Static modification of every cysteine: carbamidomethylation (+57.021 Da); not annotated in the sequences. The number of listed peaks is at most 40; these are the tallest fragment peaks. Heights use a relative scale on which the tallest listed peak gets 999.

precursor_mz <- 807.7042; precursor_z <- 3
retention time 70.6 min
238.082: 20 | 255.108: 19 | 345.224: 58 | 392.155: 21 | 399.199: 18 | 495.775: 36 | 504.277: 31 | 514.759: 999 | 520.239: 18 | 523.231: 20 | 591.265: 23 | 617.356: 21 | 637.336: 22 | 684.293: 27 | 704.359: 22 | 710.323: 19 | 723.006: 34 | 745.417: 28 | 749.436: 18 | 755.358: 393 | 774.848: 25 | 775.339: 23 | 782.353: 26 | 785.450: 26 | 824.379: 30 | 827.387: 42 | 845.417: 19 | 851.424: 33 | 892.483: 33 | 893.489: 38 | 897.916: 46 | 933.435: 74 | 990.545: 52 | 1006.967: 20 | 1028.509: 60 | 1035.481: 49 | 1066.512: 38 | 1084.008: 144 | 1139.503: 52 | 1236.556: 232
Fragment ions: y(3) = 345.224; y(9) = 1028.509; y(9)^2 = 514.759; y(12)^2 = 710.323; y(13)^2 = 774.848; y(14)^2 = 824.379; y(15)^2 = 897.916; y(16)^2 = 933.435; y(17)^2 = 1006.967; y(18)^2 = 1035.481; y(19)^2 = 1084.008; y(19)^3 = 723.006; y(20)^3 = 755.358; b(2) = 255.108; b(2)-NH3 = 238.082; b(4)-NH3 = 392.155; int(PPGF) = 399.199; int(PRDAED) = 684.293
Candidate: (+43.01)-NPPGFAFVEFEDPRDAEDAVR (confidence 0.99)
Chemical formula: C107H153N29O36; Calculated mass: 2420.1033 Da; Precursor mass error: -5.2 ppm; Bonds covered: 11 of 20; Protein's organism: Homo sapiens; Neutral mass: 2420.091 Da; Residues the ladder does not order: F10-D12, P13-D18, A19-R21

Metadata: Source species: Homo sapiens. Sample conditions: strain: BT-474; material: cultured breast cancer cells; extract: full proteome, hydrophilic strong anion exchange fractionation; fraction: 22. The digest was prepared with trypsin. The spectra were recorded with HCD fragmentation.